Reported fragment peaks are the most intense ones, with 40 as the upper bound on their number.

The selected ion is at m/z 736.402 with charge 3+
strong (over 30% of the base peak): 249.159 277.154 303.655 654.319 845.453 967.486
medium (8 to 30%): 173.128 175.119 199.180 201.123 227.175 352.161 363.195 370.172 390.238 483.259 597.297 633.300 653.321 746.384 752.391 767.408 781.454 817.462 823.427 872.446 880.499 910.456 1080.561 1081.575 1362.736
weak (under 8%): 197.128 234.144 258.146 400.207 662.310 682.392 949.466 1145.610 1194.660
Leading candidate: M(+15.99)RSELLVPGSQLILGPHESK, good, 90%
Modifications: oxidation on M1; Chemical formula: C96H163N27O30S; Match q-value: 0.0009; Measured neutral mass: 2206.184 Da
Explained peaks: 234.14 = y2; 370.17 = PGSQ internal; 483.26 = PGSQL internal; 597.30 = y5; 633.30 = b5; 654.32 = y6; 746.38 = b6; 767.41 = y7; 781.45 = b7-CH4SO; 817.46 = a7; 845.45 = b7; 1362.74 = y13

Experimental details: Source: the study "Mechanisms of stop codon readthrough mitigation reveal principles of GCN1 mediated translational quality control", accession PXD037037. Organisms in this study: Caenorhabditis elegans and Homo sapiens. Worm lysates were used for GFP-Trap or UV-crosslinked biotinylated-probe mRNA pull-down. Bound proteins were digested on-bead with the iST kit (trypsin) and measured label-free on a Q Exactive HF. Proteins were digested with trypsin. Fragmentation: HCD; instrument: Q Exactive HF.